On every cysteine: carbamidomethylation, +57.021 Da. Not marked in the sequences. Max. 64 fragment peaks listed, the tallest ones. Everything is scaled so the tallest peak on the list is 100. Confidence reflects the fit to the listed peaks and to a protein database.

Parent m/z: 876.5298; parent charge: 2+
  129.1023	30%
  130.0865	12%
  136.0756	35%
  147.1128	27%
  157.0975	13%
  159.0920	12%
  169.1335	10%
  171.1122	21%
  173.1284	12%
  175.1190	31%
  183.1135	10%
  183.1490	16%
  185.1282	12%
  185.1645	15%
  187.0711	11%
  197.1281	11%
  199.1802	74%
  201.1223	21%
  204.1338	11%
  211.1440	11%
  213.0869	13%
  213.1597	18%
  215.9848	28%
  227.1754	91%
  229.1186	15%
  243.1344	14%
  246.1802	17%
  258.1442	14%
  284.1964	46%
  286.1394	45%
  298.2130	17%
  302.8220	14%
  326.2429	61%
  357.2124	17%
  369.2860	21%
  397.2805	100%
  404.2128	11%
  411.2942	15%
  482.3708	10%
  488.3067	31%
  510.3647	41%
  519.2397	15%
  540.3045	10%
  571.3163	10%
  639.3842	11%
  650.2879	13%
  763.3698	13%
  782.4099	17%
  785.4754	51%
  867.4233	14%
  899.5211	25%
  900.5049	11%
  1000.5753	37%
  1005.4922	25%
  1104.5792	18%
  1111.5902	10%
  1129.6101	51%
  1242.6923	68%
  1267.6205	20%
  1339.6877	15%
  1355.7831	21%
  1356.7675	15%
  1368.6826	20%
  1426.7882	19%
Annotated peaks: y1-H2O (129.1023), y1-NH3 (130.0865), y1 (147.1128), internal VA (171.1122), internal SI-CO (173.1284), internal SI-H2O (183.1135), internal AI (185.1282), internal IV-CO (185.1645), a2 (199.1802), internal SI (201.1223), internal IV (213.1597), b2 (227.1754), internal EV (229.1186), internal LE (243.1344), y2 (246.1802), internal IVA (284.1964), internal AIL (298.2130), b3 (326.2429), y3-H2O (357.2124), a4 (369.2860), b4 (397.2805), a5 (482.3708), y4 (488.3067), b5 (510.3647), internal PSILE (540.3045), y7 (785.4754), y8 (899.5211), y9 (1000.5753), y10-H2O (1111.5902), y10 (1129.6101), y11 (1242.6923), y12 (1355.7831)
Best hit: IIVAILETNPSILEVK (99%)
PTMs: none
Molecular formula: C81H142N18O24
Monoisotopic mass: 1751.0444 Da
Matched intensity: 65%
Bond coverage: 11 of 15
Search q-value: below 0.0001
Protein: Rab11 family-interacting protein 3 (Rab11fip3, Q8CHD8)
Position in protein: 1032-1047
Organism: Mus musculus
Neutral mass: 1751.045 Da
Stretches of unproven order: P10-I12, L13-E14
Probably mixed in: VGEVTYVELLMDAEGK, 2+, precursor 876.94. Ions: b2 (157.0975), y2 (204.1338), b3 (286.1394), y4 (404.2128), y5 (519.2397), y7 (763.3698), y9 (1005.4922), y11 (1267.6205)

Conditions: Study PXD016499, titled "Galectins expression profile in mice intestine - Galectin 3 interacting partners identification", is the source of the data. The sample material stems from Mus musculus. Sample conditions: strain: C57BL/6; material: jejunum enterocytes. Protease for the digest: trypsin. Peptide fragmentation: HCD.